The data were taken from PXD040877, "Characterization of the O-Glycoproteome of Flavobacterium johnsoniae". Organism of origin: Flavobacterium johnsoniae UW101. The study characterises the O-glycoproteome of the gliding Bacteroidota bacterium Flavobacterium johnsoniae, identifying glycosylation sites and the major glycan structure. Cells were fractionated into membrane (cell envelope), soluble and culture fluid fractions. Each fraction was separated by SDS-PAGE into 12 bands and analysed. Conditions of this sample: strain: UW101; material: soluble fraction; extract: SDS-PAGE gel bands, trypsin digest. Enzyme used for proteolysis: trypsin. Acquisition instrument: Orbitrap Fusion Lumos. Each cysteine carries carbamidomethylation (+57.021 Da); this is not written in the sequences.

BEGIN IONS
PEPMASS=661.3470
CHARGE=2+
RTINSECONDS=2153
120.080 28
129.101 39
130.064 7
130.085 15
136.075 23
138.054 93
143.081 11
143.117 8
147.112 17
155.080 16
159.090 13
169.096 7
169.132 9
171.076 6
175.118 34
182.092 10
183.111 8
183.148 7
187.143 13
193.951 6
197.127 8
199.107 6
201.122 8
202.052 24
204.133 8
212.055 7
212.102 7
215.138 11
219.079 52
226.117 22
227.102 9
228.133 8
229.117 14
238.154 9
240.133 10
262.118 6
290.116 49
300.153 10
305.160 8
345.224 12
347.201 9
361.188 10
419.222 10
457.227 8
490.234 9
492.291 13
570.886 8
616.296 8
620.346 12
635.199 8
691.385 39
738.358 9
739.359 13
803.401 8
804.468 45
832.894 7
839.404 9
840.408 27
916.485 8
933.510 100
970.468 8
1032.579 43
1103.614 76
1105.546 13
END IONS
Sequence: AM[+15.9949]AVELAQFGIR
Estimated probability: 99%
PTMs: oxidation on M2
Formula: C58H96N16O17S
Explained intensity: 51%
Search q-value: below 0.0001
Protein: Short-chain dehydrogenase/reductase SDR (Fjoh_1994, A5FIE3)
Position in protein: 161-172
Species: Flavobacterium johnsoniae
Residues the ladder does not order: A1-M2, G10-I11
Ion assignments:
933.510 y8
1103.614 y10
219.079 b2
290.116 b3
804.468 y7
1032.579 y9
691.385 y6
175.118 y1
120.080 imm F
226.117 b3-CH4SO
155.080 b2-CH4SO
229.117 int(VE)
492.291 y4
345.224 y3
620.346 y5
300.153 int(AVE)
201.122 int(VE-CO)
916.485 y8-NH3
262.118 a3